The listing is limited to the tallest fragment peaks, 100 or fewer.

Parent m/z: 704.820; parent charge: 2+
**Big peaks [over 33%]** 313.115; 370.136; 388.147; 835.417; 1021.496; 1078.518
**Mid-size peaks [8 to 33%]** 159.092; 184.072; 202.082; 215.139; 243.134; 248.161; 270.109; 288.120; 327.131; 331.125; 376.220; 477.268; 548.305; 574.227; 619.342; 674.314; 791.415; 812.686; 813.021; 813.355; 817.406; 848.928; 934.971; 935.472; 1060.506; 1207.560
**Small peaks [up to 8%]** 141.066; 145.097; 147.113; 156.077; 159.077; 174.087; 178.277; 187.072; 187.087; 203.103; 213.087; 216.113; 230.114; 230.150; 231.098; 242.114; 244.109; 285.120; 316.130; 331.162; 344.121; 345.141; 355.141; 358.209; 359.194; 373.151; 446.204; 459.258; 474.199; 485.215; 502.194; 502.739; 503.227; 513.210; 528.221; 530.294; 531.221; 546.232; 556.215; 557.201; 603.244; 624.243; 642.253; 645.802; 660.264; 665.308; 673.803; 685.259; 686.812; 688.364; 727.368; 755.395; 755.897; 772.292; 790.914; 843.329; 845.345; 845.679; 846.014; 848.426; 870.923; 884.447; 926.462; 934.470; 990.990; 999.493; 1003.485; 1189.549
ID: [Carbamyl]-GTEGWESAATQTK 90%
Molecular formula: C58H89N17O24
Calculated monoisotopic mass: 1407.6266 Da
Intensity explained: 70%
Observed mass: 1407.625 Da
Order not fixed by the main ion series: G1-T2, E6-S7
Explained peaks: internal-SA-H2O at 141.066 | y1 at 147.113 | internal-SA at 159.077 | immonium W at 159.092 | a2 at 174.087 | b2-H2O at 184.072 | internal-EG at 187.072 | b2 at 202.082 | internal-TE-CO at 203.103 | internal-TE-H2O at 213.087 | internal-GW-CO at 216.113 | internal-TQ at 230.114 | y2-H2O at 230.150 | internal-TE at 231.098 | internal-GW at 244.109 | y2 at 248.161 | internal-TEG-H2O at 270.109 | internal-TEG at 288.120 | b3-H2O at 313.115 | internal-WE at 316.130 | b3 at 331.125 | internal-TQT at 331.162 | internal-EGW-H2O at 355.141 | y3-H2O at 358.209 | y3-NH3 at 359.194 | b4-H2O at 370.136 | internal-EGW at 373.151 | y3 at 376.220 | b4 at 388.147 | y4-H2O at 459.258 | internal-TEGW at 474.199 | y4 at 477.268 | internal-EGWE at 502.194 | y9-NH3++ at 502.739 | y5-H2O at 530.294 | a5 at 546.232 | y5 at 548.305 | b5-H2O at 556.215 | b5 at 574.227 | y6 at 619.342 | y12-H2O++ at 645.802 | b6-H2O at 685.259 | y7-H2O at 688.364 | b7-H2O at 772.292 | y8-H2O at 817.406 | y8 at 835.417 | b8-H2O at 843.329 | y9-H2O at 1003.485 | y9 at 1021.496 | y10-H2O at 1060.506 | y10 at 1078.518 | y11-H2O at 1189.549 | y11 at 1207.560

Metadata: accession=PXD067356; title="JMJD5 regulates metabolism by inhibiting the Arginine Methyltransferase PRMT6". The study covers Homo sapiens and Mus musculus. The sample was digested using trypsin. Spectra were recorded on Orbitrap Fusion Lumos using HCD fragmentation.